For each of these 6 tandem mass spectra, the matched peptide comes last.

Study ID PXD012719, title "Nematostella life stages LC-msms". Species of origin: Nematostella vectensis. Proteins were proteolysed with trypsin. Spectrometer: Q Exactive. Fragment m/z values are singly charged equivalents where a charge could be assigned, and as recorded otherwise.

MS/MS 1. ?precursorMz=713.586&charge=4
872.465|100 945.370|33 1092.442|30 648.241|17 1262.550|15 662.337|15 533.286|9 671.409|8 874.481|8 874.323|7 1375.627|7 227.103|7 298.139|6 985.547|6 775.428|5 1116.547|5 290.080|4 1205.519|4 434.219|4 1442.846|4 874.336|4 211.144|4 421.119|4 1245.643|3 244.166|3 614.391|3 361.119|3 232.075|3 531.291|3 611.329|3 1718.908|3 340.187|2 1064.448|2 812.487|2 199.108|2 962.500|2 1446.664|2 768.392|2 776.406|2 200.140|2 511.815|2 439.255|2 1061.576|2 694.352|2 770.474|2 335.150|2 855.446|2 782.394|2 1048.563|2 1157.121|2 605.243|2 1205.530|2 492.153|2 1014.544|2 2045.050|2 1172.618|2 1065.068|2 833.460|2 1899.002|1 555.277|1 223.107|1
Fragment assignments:
  335.150 y(2) +C(cam)R
  434.219 y(3) +V
  533.286 y(4) +V
  662.337 y(5) +E
  872.465 y(7) +PL
  985.547 y(8) +I
  1245.643 y(10) +EM
  648.241 b(5)
  874.336 b(7) +PE
  945.370 b(8) +A
  1092.442 b(9) +F
  1205.530 b(10) +I
  1262.550 b(11) +G
  1375.627 b(12) +I
  1446.664 b(13) +A
  855.446 y(7)-NH3
  1064.448 a(9)
  199.108 int. PE-CO
  211.144 int. IP
  227.103 int. PE
  232.075 int. AC(cam)
  290.080 int. C(cam)E
  298.139 int. PEA
  340.187 int. PLE
  361.119 int. AC(cam)E
  421.119 int. C(cam)EM
  439.255 int. PLEV
Proposed sequence: RC(cam)ESDPEAFIGIAC(cam)EMIPLEVVC(cam)R, probability 0.99
Calculated mass: 2850.3173 Da | Bond coverage: 15 of 23

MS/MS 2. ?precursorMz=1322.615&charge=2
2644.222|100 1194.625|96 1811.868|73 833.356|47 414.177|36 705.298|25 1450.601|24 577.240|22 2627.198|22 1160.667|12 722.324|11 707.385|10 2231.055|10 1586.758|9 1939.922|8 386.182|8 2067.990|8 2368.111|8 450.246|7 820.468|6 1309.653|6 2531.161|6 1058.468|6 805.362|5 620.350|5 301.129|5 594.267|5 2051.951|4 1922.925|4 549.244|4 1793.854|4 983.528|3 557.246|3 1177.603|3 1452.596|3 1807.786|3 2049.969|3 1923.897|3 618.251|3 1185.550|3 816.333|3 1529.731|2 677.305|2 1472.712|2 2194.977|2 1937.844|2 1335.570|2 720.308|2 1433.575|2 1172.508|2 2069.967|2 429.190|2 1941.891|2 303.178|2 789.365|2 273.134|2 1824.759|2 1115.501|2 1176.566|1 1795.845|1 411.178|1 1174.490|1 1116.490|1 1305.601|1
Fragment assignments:
  303.178 y(2) +QR
  450.246 y(3) +F
  620.350 y(5) +GI
  707.385 y(6) +S
  820.468 y(7) +L
  983.528 y(8) +Y
  1194.625 y(10) +PN
  1309.653 y(11) +D
  1472.712 y(12) +Y
  1529.731 y(13) +G
  1586.758 y(14) +G
  1811.868 y(16) +PQ
  1939.922 y(17) +Q
  2067.990 y(18) +Q
  2231.055 y(19) +Y
  2368.111 y(20) +H
  2531.161 y(21) +Y
  414.177 b(3) +(ac)-AYH
  577.240 b(4) +Y
  705.298 b(5) +Q
  833.356 b(6) +Q
  1058.468 b(8) +PQ
  1172.508 b(10) +GG
  1335.570 b(11) +Y
  1450.601 b(12) +D
  1824.759 b(15) +PNY
  1937.844 b(16) +L
  2194.977 b(19) +SGI
  1177.603 y(10)-NH3
  1793.854 y(16)-H2O
  2049.969 y(18)-H2O
  816.333 b(6)-NH3
  1433.575 b(12)-NH3
  386.182 a(3)
  549.244 a(4)
  677.305 a(5)
  805.362 a(6)
  2644.222 prec
  273.134 int. YH-CO
  301.129 int. YH
  429.190 int. HYQ
  557.246 int. HYQQ
  618.251 int. PQGGYD
Proposed sequence: (ac)-AYHYQQPQGGYDPNYLSGIFQR, probability 0.99
Calculated mass: 2643.2143 Da | Bond coverage: 17 of 21

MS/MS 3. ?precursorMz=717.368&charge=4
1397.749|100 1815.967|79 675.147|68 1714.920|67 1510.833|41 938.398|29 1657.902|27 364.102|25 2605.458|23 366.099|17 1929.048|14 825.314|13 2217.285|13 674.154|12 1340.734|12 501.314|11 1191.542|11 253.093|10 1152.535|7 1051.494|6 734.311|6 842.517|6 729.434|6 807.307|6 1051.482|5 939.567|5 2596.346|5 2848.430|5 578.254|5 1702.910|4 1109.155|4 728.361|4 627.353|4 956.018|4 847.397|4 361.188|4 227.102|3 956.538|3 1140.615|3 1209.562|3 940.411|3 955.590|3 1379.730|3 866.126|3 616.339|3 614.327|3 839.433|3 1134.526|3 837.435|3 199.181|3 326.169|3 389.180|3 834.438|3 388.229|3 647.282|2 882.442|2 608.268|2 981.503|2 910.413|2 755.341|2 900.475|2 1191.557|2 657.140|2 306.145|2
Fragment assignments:
  388.229 y(3) +NVR
  614.327 y(5) +PE
  1140.615 y(9)
  627.353 y(10)++ +I
  1340.734 y(11) +S
  1397.749 y(12) +G
  1510.833 y(13) +L
  1657.902 y(14) +F
  1714.920 y(15) +G
  1815.967 y(16) +T
  1929.048 y(17) +L
  253.093 b(2) +DH
  578.254 b(5) +PEV
  825.314 b(7) +SC(cam)
  938.398 b(8) +L
  1051.494 b(9) +L
  1152.535 b(10) +T
  1209.562 b(11) +G
  882.442 y(7)-NH3
  1379.730 y(12)-H2O
  956.018 y(17)-H2O++
  2596.346 y(23)-H2O
  647.282 b(6)-H2O
  807.307 b(7)-H2O
  1134.526 b(10)-H2O
  1191.542 b(11)-H2O
  910.413 a(8)
  227.102 int. PE
  306.145 int. TGF
  326.169 int. PEV
Proposed sequence: DHPEVSC(cam)LLTGFLGSILQERPENVR, probability 0.98
Calculated mass: 2865.4443 Da | Bond coverage: 14 of 24

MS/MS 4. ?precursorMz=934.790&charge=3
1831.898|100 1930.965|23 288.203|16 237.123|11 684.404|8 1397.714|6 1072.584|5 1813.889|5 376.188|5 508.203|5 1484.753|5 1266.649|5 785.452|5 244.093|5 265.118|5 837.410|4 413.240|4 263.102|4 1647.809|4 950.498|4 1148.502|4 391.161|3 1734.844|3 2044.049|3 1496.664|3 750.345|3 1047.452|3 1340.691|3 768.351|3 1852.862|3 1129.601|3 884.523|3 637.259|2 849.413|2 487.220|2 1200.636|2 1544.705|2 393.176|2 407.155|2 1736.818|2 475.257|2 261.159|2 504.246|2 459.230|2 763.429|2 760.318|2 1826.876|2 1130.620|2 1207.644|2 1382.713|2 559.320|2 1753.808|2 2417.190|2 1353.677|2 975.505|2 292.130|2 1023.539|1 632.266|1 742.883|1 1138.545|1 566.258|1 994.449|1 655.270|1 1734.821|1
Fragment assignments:
  559.320 y(5)
  837.410 y(7) +YD
  950.498 y(8) +I
  1207.644 y(11) +SAV
  263.102 b(2) +FD
  1496.664 b(13)
  1753.808 b(16) +VSA
  1852.862 b(17) +V
Proposed sequence: FDDGDKIQHDPLDVSAVIYDVTPSR, probability 0.90
Calculated mass: 2801.3508 Da | Bond coverage: 7 of 24

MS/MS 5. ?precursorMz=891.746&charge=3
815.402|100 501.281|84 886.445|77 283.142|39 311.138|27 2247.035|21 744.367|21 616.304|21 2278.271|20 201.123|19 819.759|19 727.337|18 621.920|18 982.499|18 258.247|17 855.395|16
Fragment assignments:
  501.281 y(4)
  616.304 y(5) +D
  744.367 y(6) +Q
  815.402 y(7) +A
  886.445 y(8) +A
  311.138 b(2) +YF
  727.337 b(6)
  201.123 y(2)-NH3
  982.499 y(9)-NH3
  283.142 a(2)
Proposed sequence: YFVTESNLEAMMEEIAAQDPWAK, probability 0.90
Calculated mass: 2672.2138 Da | Bond coverage: 7 of 22

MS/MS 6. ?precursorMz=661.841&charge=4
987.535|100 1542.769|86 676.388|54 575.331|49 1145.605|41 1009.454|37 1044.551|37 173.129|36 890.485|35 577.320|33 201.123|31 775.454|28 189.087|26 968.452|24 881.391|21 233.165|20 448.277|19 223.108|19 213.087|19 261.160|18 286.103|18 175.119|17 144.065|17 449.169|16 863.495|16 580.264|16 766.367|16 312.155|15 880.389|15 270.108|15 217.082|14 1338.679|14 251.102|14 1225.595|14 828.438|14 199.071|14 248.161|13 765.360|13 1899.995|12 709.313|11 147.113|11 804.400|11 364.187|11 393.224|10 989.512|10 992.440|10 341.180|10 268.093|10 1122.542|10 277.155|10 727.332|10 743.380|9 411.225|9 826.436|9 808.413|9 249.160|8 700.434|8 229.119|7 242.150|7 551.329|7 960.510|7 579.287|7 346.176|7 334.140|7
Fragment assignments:
  175.119 y(1) +R
  575.331 y(5)
  1225.595 y(10)
  1338.679 y(11) +I
  743.380 y(12)++ +F
  1542.769 y(13) +G
  828.438 y(14)++ +I
  826.436 b(8)
  808.413 b(8)-H2O
Proposed sequence: DKGPVVETYIGFIESYRDPFGVR, probability 0.90
Calculated mass: 2643.3333 Da | Bond coverage: 8 of 22